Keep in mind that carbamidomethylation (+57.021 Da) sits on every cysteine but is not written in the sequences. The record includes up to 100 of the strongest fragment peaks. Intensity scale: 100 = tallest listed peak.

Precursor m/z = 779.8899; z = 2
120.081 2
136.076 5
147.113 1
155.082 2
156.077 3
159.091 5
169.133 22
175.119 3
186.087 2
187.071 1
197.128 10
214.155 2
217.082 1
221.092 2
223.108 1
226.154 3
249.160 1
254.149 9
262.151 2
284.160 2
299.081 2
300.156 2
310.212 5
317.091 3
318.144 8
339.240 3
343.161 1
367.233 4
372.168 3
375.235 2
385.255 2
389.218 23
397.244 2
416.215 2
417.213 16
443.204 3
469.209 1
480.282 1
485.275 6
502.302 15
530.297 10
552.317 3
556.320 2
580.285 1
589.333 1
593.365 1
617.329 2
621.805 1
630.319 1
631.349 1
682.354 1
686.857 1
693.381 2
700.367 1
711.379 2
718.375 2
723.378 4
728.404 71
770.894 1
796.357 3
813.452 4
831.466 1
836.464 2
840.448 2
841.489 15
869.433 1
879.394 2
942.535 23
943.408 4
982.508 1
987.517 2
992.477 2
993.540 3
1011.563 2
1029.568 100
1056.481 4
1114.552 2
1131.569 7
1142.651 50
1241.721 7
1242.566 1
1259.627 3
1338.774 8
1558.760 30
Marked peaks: {"y1 +R": 175.119, "y3 +PL": 385.255, "y5 +GN": 556.320, "y6 +H": 693.381, "y7 +F": 840.448, "y8 +F": 987.517, "y10 +GS": 1131.569, "y11 +Q": 1259.627, "y11(2+)": 630.319, "y12(2+) +L": 686.857, "b2 +DA": 187.071, "b3 +L": 300.156, "y10-17": 1114.552, "y11-17(2+)": 621.805, "parent-18(2+)": 770.894, "F immonium": 120.081}
Best hit: DALQGSFFHGNPLR
Est. probability: 90%
Modifications: none; Calculated monoisotopic mass: 1557.7688 Da; Share of listed intensity explained: 6%; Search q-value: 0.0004; Observed mass: 1557.765 Da; Order taken from the database: D1-A2, G5-S6, G10-N11, P12-L13

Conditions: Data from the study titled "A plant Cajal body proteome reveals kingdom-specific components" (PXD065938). Origin (species): Nicotiana benthamiana. Recorded for this sample: material: leaf nuclear fractions and isolated Cajal bodies; extract: fluorescence-activated sorted nuclei and particles, crosslink reversed; method: label-free, Orbitrap Exploris 480, top20 HCD; pooled peak list. The digest was prepared with trypsin. Fragment m/z values are singly charged equivalents where a charge could be assigned, and as recorded otherwise.